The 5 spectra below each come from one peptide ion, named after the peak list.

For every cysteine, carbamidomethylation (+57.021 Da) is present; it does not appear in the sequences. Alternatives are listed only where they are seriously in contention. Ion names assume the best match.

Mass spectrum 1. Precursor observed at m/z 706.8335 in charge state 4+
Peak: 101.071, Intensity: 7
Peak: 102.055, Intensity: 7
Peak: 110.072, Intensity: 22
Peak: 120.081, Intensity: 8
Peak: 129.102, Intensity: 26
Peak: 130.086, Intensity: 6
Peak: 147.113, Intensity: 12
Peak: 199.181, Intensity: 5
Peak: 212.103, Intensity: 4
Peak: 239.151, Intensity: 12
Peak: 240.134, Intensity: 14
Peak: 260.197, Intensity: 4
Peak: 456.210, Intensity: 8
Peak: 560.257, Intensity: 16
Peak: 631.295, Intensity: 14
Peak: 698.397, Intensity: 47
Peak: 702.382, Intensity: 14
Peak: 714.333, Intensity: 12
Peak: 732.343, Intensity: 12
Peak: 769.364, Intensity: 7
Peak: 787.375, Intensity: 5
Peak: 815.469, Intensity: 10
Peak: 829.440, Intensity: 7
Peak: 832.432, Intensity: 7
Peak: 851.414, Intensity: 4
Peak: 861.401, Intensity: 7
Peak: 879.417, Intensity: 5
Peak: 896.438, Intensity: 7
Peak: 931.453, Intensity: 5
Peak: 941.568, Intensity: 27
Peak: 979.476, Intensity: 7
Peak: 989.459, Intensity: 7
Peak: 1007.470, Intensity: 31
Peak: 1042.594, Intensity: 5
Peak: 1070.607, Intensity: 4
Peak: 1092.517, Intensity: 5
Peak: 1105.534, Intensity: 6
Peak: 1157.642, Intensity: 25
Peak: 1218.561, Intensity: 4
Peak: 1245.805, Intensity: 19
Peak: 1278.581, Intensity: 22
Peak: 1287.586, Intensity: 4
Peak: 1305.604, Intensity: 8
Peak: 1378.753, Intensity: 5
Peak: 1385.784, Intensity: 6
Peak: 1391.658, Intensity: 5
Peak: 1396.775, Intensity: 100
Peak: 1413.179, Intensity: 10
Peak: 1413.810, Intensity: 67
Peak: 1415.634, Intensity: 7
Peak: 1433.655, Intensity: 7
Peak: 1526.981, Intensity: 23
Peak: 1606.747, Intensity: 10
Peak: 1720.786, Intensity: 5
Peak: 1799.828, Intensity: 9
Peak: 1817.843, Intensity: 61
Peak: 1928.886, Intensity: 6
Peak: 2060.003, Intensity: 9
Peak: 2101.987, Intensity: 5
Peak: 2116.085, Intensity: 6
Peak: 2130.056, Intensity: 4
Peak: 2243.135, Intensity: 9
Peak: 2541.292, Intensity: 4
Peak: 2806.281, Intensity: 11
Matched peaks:
1817.84 → y16
1007.47 → b9
129.10 → y1-H2O
1278.58 → y11
110.07 → immonium H
560.26 → b5
631.30 → b6
714.33 → b7-H2O
147.11 → y1
732.34 → b7
1606.75 → y14
1799.83 → y16-H2O
120.08 → immonium F
1305.60 → b12
1433.66 → b13
979.48 → a9
861.40 → b8-H2O
989.46 → b9-H2O
832.43 → y7
102.06 → immonium E
1415.63 → b13-H2O
101.07 → immonium Q
1928.89 → y17-NH3
130.09 → y1-NH3
879.42 → b8
1092.52 → y9
1720.79 → y15
1391.66 → y12
851.41 → a8
1218.56 → b11
260.20 → y2
1287.59 → b12-H2O
212.10 → b4 2+
Shortlist:
1. HSTPHATFQPNSQIGEEMSHNSFIK - confident, 99%

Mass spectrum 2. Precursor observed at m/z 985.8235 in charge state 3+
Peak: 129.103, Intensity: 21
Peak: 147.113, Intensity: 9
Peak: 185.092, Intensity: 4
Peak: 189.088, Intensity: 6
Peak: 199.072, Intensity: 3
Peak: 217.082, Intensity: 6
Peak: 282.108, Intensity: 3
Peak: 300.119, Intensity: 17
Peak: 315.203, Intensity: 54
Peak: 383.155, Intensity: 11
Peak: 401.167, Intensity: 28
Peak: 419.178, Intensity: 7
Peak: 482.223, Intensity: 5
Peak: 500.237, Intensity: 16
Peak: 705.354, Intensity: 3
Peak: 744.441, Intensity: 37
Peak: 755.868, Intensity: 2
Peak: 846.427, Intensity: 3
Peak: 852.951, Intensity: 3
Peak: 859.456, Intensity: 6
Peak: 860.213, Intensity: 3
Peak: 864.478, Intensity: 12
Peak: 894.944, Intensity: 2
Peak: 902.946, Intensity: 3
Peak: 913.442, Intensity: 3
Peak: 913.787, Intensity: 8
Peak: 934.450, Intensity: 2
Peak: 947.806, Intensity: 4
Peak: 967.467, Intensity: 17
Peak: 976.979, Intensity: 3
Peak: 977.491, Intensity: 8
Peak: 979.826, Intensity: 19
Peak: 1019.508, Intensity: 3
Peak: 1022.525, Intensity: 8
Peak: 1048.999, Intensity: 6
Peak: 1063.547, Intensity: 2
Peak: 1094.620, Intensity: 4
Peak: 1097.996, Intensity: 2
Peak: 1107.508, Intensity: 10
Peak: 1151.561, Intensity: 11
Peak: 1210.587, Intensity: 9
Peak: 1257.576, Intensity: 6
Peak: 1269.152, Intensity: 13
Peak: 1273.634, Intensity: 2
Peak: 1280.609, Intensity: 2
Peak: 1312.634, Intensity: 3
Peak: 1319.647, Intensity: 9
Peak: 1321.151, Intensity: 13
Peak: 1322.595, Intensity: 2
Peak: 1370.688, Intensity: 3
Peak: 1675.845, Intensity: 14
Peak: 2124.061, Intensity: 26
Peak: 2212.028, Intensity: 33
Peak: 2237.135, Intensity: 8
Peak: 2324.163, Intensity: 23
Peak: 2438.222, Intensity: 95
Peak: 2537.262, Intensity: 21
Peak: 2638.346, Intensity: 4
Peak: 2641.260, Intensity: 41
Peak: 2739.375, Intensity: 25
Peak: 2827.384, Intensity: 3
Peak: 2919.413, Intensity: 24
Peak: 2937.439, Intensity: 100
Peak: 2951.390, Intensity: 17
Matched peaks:
2438.22 → y21
315.20 → y3
2641.26 → b23
744.44 → y7
2212.03 → b19
401.17 → b4-H2O
2124.06 → y18
2739.38 → y24
2324.16 → y20
2537.26 → y22
129.10 → y1-H2O
979.83 → p-H2O 3+
967.47 → b17 2+
300.12 → b3-H2O
500.24 → b5-H2O
1675.85 → b15
1321.15 → b23 2+
1269.15 → y22 2+
1151.56 → y10
1210.59 → y21-H2O 2+
147.11 → y1
1319.65 → y23 2+
2237.14 → y19
1022.53 → y9
419.18 → b4
859.46 → y8
217.08 → b2
189.09 → a2
1049.00 → b18 2+
2638.35 → y23
1312.63 → b23-NH3 2+
199.07 → b2-H2O
902.95 → b16 2+
1098.00 → b19-NH3 2+
1280.61 → y11
Shortlist:
1. DTTTVNSISNKKEEKEEYDGPFKPAK - confident, 99%

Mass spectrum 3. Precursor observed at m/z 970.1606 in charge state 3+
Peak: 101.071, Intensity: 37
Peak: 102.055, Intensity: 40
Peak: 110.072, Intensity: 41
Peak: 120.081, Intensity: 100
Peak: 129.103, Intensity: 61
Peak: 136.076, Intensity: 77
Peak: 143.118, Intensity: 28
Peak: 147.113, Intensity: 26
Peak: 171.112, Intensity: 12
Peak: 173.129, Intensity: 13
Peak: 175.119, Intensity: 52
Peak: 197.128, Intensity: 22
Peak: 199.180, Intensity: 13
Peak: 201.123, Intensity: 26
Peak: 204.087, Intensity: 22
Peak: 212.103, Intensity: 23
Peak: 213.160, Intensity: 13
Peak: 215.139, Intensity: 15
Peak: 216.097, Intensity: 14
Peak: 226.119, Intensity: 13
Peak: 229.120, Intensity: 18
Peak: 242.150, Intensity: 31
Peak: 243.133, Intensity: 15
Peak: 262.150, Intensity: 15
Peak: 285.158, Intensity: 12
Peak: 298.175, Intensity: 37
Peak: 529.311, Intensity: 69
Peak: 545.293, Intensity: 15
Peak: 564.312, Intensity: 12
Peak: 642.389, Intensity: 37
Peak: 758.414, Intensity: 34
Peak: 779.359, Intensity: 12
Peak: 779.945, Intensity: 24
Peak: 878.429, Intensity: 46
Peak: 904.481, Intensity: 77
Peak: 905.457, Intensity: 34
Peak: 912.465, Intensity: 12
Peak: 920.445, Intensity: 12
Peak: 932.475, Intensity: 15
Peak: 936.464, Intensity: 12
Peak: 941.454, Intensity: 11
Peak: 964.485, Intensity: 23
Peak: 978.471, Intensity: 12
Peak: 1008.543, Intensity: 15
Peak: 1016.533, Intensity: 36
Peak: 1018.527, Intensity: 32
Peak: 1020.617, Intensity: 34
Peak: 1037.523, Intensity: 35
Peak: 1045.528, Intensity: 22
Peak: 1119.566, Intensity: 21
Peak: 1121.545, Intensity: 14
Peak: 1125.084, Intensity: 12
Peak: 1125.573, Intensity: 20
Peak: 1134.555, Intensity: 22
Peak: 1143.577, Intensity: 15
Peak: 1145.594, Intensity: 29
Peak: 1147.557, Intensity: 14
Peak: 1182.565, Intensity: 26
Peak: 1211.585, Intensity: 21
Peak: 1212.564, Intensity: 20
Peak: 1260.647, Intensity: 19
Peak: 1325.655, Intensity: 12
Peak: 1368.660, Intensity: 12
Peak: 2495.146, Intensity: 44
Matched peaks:
120.08 → immonium F
136.08 → immonium Y
904.48 → y7
529.31 → y4
175.12 → y1
102.06 → immonium E
101.07 → immonium Q
642.39 → y5
1037.52 → b9
1182.57 → b10-H2O
964.49 → p-NH3 3+
1260.65 → y10
545.29 → b5
1125.08 → y18 2+
936.46 → b8
564.31 → y9-H2O 2+
Shortlist:
1. SSEKLDYITYLSTFDQLFDIPKER - fairly confident, 90%

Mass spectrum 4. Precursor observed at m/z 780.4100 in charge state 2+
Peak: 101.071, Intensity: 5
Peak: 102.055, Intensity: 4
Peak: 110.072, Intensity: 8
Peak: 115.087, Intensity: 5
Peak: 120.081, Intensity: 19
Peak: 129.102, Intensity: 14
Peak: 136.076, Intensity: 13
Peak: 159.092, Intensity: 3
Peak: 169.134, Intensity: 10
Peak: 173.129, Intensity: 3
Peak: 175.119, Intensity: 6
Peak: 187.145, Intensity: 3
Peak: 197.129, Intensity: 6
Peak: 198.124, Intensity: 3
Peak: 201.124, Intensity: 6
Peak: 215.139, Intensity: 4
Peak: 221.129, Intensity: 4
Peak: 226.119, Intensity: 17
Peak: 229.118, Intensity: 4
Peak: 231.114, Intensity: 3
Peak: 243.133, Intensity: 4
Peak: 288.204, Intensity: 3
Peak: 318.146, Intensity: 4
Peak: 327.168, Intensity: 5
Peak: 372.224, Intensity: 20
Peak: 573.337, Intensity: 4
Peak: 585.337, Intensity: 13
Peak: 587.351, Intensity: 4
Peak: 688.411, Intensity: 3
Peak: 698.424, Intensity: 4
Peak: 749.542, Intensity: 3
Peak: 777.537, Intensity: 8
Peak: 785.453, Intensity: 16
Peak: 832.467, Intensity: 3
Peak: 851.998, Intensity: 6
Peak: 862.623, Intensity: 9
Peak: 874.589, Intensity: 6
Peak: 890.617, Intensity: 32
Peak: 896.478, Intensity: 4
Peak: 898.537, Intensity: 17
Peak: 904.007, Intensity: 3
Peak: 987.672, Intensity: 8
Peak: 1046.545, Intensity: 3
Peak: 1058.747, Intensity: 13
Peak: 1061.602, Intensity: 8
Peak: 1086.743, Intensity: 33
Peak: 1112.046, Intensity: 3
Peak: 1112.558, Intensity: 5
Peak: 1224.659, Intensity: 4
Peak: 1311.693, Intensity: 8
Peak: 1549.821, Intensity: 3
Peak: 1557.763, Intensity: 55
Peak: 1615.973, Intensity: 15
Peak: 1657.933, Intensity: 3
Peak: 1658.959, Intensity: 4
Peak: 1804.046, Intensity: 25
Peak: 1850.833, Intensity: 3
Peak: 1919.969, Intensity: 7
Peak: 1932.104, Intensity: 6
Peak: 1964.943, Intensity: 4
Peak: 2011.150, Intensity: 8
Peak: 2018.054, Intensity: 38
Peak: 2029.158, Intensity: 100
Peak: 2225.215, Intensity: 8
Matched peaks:
120.08 → immonium F
898.54 → y8
785.45 → y7
585.34 → y5
136.08 → immonium Y
1061.60 → y9
1311.69 → y11
175.12 → y1
318.15 → b3-H2O
221.13 → a2
698.42 → y6
102.06 → immonium E
1224.66 → y10
288.20 → y2
231.11 → b2-H2O
Shortlist:
1. FTSYYLSLPAELR - confident, 99%

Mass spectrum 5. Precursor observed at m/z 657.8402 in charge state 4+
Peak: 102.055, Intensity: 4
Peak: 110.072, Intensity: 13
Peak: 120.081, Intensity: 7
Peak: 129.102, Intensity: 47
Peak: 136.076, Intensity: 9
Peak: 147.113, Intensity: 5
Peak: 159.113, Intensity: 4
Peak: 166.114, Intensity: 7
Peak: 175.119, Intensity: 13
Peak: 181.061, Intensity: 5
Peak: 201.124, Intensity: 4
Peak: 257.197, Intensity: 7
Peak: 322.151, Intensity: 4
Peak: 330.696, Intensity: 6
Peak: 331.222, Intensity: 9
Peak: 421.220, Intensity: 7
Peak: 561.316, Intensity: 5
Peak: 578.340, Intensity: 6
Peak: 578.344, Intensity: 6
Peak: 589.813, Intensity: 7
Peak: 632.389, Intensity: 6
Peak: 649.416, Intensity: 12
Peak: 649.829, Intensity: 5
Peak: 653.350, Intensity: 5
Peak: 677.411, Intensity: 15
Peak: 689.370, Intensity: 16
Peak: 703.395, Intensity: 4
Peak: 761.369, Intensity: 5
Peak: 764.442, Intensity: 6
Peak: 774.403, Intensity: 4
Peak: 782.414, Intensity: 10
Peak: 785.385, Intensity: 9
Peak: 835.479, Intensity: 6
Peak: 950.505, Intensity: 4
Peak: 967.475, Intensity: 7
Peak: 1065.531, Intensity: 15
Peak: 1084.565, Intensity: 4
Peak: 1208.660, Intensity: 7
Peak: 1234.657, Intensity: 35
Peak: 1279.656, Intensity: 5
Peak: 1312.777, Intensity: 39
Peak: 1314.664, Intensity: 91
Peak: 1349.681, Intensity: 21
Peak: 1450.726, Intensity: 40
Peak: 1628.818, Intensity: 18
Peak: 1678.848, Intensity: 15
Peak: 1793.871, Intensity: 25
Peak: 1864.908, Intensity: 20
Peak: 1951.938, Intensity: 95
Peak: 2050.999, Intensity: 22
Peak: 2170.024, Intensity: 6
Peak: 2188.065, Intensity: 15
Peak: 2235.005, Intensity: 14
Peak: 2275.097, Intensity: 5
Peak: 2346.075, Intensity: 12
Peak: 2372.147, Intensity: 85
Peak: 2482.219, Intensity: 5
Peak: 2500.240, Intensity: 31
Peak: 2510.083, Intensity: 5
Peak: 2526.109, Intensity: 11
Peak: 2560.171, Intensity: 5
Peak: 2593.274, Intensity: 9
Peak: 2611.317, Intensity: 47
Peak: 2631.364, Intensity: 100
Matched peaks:
1951.94 → y17
2372.15 → y21
129.10 → b2 2+
1450.73 → y12
1234.66 → y10
2500.24 → y22
1793.87 → y15
2051.00 → y18
1349.68 → y11
1864.91 → y16
689.37 → y5
2188.07 → y19
1065.53 → b10
677.41 → b6
1678.85 → y14
175.12 → y1
110.07 → immonium H
649.42 → a6
782.41 → y13 2+
331.22 → y2
967.48 → y17-H2O 2+
257.20 → b2
421.22 → PSHV internal
166.11 → y2 2+
120.08 → immonium F
589.81 → b11 2+
764.44 → b7
578.34 → b5
835.48 → b8
330.70 → b6-NH3 2+
2275.10 → y20
2482.22 → y22-H2O
1279.66 → b12
561.32 → b5-NH3
322.15 → PSH internal
950.51 → b9
Shortlist:
1. KKPSHVSADDLTDGFILDKDDRR - confident, 99%

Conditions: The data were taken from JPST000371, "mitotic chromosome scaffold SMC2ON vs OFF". Species of origin: Gallus gallus. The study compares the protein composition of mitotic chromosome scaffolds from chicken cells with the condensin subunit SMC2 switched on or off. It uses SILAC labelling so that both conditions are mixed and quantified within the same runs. Digestion: trypsin. MS/MS acquired on LTQ Orbitrap Velos.